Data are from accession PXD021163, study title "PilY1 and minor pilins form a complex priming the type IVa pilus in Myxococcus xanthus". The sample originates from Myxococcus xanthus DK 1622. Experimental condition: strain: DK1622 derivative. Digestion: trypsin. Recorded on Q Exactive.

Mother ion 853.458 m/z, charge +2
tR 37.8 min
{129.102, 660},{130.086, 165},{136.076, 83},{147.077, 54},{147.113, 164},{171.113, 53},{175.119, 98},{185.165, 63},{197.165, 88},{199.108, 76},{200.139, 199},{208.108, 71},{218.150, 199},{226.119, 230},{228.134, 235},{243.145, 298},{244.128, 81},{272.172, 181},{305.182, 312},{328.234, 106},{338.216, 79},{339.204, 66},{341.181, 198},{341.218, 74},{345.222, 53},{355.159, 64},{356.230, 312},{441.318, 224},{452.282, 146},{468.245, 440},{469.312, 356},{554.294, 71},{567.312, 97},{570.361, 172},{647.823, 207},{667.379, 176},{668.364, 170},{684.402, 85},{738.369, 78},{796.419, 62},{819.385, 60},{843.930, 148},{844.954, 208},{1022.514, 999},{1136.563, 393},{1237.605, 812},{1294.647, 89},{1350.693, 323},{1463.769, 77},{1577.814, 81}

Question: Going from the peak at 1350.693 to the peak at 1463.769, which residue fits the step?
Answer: Peak-to-peak difference 113.076; matches leucine or isoleucine (L/I), residue mass 113.084.

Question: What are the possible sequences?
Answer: KNIITNPEQTVYSAK
Match probability: 0.99
Not ruled out: n/a

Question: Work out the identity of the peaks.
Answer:
y1+ 147.11
y2+ 218.15
y3+ 305.18
y4+ 468.25
y5+ 567.31
y6+ 668.36
y7+ 796.42
y9+ 1022.51
y10+ 1136.56
y11+ 1237.61
y12+ 1350.69
y13+ 1463.77
y14+ 1577.81
b2+ 243.15
b3+ 356.23
b4+ 469.31
b5+ 570.36
b6+ 684.40
y1-H2O+ 129.10
y1-NH3+ 130.09
y2-H2O+ 200.14
b2-NH3+ 226.12
b3-H2O+ 338.22
b3-NH3+ 339.20
b4-NH3+ 452.28
b6-NH3+ 667.38
a3+ 328.23
a4+ 441.32
precursor-NH3++ 844.95
internal NI 228.13
internal NII 341.22
internal PEQ 355.16
Y immonium 136.08

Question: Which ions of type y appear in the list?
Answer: y1, y2, y3, y4, y5, y6, y7, y9, y10, y11, y12, y13 and y14.